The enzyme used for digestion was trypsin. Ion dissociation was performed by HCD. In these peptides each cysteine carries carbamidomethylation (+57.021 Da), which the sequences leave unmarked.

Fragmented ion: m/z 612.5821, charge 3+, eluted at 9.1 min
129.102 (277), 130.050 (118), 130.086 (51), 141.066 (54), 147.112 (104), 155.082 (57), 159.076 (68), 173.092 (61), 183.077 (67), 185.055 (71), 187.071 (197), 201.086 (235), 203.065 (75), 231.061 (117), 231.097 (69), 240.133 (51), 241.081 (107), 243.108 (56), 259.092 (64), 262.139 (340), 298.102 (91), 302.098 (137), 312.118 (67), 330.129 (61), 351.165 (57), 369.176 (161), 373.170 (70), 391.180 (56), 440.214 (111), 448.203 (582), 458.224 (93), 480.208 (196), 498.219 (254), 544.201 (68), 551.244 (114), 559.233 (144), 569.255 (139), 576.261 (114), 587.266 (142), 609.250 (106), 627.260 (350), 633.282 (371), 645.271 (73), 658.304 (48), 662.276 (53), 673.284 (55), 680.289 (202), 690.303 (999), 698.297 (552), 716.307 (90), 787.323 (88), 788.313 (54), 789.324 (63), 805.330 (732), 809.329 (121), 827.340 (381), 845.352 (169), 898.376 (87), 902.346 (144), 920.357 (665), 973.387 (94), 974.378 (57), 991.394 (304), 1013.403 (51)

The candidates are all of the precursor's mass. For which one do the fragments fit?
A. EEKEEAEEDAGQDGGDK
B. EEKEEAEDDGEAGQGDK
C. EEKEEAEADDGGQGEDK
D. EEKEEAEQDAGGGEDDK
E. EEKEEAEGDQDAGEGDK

Answer C: EEKEEAEADDGGQGEDK.

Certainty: 0.90
What each peak is: 147.112 = y1, 262.139 = y2, 391.180 = y3, 448.203 = y4, 576.261 = y5, 633.282 = y6, 690.303 = y7, 805.330 = y8, 920.357 = y9, 991.394 = y10, 789.324 = y15++, 259.092 = b2, 645.271 = b5, 716.307 = b6, 845.352 = b7, 129.102 = y1-H2O, 130.086 = y1-NH3, 373.170 = y3-H2O, 559.233 = y5-NH3, 787.323 = y8-H2O, 902.346 = y9-H2O, 973.387 = y10-H2O, 241.081 = b2-H2O, 369.176 = b3-H2O, 498.219 = b4-H2O, 627.260 = b5-H2O, 698.297 = b6-H2O, 827.340 = b7-H2O, 898.376 = b8-H2O, 1013.403 = b9-H2O, 231.097 = a2, 159.076 = int(AD-CO), 173.092 = int(EA-CO), 183.077 = int(EA-H2O), 187.071 = int(AD), 201.086 = int(EA), 203.065 = int(DD-CO), 231.061 = int(DD), 243.108 = int(GGQ), 302.098 = int(ADD), 312.118 = int(EEA-H2O), 330.129 = int(EEA), 458.224 = int(KEEA)